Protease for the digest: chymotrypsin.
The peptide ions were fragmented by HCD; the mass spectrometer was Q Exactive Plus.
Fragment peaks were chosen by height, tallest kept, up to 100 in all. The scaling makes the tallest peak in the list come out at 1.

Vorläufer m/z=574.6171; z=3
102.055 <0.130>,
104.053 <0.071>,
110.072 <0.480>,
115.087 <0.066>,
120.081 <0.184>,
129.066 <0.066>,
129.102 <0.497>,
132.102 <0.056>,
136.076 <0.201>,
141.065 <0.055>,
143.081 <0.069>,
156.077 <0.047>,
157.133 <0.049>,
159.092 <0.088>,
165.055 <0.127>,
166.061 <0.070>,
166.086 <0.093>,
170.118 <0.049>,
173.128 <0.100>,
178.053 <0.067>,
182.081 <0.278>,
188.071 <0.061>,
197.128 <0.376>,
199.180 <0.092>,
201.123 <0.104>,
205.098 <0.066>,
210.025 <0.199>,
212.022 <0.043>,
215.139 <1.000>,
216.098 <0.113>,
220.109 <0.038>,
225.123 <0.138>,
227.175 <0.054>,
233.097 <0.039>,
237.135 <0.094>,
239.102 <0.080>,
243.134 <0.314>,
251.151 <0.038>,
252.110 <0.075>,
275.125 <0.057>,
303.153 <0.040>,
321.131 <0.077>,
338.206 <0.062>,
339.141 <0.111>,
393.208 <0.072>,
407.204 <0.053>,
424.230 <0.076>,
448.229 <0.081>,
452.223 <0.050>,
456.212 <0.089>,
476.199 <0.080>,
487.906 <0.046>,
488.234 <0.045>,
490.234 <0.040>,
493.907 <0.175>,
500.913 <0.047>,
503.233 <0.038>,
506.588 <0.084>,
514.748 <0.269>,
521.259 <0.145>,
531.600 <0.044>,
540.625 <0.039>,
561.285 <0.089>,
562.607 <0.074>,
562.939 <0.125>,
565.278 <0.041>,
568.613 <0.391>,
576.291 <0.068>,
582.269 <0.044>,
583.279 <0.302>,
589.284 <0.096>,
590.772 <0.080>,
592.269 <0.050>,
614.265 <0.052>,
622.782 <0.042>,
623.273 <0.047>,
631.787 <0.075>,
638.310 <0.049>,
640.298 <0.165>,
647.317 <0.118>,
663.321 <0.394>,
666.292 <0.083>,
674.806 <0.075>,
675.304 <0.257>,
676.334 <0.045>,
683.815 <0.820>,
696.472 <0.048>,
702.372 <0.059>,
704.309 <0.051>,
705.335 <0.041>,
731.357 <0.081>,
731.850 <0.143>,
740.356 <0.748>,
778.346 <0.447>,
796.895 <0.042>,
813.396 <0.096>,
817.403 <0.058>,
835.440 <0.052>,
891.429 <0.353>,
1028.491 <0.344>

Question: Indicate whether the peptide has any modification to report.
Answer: No, there is none to report.

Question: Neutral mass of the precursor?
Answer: 1720.829 Da, obtained as 3 × (m/z − 1.00728).

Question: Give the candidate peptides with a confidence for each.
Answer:
1. ELLSNHHLDSQSRW	firm, 99%

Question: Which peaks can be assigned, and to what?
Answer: 102.055 -> a1, 110.072 -> imm(H), 159.092 -> imm(W), 173.128 -> int. LS-CO, 199.180 -> int. LL-CO, 201.123 -> int. LS, 205.098 -> y1, 215.139 -> a2, 216.098 -> int. SQ, 225.123 -> b2-H2O, 227.175 -> int. LL, 243.134 -> b2, 251.151 -> int. HL, 252.110 -> int. NH, 275.125 -> int. HH, 321.131 -> int. SNH-H2O, 338.206 -> b3-H2O, 339.141 -> int. SNH, 407.204 -> b7-H2O++, 448.229 -> y3, 452.223 -> int. LSNH, 456.212 -> y11+++, 476.199 -> int. SNHH, 493.907 -> y12+++, 503.233 -> int. HHLD, 514.748 -> y8++, 521.259 -> b9-H2O++, 531.600 -> y13+++, 568.613 -> parent-H2O+++, 576.291 -> y4, 583.279 -> y9++, 631.787 -> y10-NH3++, 640.298 -> y10++, 663.321 -> y5, 674.806 -> y11-H2O++, 675.304 -> y11-NH3++, 676.334 -> b6-H2O, 683.815 -> y11++, 731.357 -> y12-H2O++, 731.850 -> y12-NH3++, 740.356 -> y12++, 778.346 -> y6, 796.895 -> y13++, 813.396 -> b7-H2O, 891.429 -> y7, 1028.491 -> y8